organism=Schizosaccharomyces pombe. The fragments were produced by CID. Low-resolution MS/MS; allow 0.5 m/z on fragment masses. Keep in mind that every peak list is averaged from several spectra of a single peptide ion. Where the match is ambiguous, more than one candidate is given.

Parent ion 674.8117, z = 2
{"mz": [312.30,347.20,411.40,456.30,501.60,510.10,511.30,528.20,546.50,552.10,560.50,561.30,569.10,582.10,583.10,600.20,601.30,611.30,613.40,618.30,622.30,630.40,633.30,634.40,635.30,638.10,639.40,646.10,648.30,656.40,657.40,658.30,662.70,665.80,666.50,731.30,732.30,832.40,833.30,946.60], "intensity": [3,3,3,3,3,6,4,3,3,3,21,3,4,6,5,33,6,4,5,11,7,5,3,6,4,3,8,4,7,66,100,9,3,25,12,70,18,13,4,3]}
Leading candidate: EVSSNTPPNM[Oxidation]TR (prob. 0.90)
PTMs: oxidation on M10; Formula: C53H89N17O22S; Share of listed intensity explained: 36%
Fragment annotation:
634.40 → y5
731.30 → y6
832.40 → y7
946.60 → y8
618.30 → b6
600.20 → b6-H2O
665.80 → p-H2O++
732.30 → y6 isotope
833.30 → y7 isotope